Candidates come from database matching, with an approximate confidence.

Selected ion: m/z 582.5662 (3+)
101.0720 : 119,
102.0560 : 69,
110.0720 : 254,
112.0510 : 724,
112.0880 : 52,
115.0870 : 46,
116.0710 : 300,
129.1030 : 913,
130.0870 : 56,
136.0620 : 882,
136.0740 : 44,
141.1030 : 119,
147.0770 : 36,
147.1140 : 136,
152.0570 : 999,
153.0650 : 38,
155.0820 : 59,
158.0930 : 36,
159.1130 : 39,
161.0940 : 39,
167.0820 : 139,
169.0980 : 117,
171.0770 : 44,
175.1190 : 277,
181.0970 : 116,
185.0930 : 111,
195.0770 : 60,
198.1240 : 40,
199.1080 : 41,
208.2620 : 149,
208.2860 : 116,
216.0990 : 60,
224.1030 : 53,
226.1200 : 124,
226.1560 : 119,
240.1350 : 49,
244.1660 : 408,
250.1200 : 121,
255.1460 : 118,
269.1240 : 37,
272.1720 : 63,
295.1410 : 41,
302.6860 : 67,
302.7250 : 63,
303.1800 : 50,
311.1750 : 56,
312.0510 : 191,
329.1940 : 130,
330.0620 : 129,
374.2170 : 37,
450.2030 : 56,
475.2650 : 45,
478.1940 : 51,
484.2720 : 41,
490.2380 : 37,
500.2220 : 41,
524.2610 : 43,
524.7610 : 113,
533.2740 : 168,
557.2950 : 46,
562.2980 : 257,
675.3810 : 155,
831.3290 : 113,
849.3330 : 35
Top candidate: NEGS(ph)GPGS(ph)PQLSTAQR - fairly high
Modifications: phosphorylation on S4 and phosphorylation on S8
Molecular formula: C63H106N22O32P2
Error: -2.9 ppm
Cleavages seen: 6 of 15
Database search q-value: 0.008
From protein: TATA element modulatory factor 1 TATA binding domain-containing protein (NCU02968, Q1K951)
Protein positions: 647-662
Residues the ladder does not order: N1-Q10
Peak annotations: 175.12 -> y1, 562.30 -> y5, 675.38 -> y6, 101.07 -> Q immonium, 102.06 -> E immonium, 216.10 -> a2, 112.09 -> R-NH3 immonium, 303.18 -> y2, 475.27 -> y4, 374.22 -> y3, 158.09 -> y1-NH3

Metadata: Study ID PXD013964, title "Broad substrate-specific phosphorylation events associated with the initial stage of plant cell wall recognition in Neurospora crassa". The biological source of the sample is Neurospora crassa. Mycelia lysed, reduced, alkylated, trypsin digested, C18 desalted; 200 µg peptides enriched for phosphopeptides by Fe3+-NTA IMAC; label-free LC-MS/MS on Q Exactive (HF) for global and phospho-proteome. The proteins underwent trypsin digestion.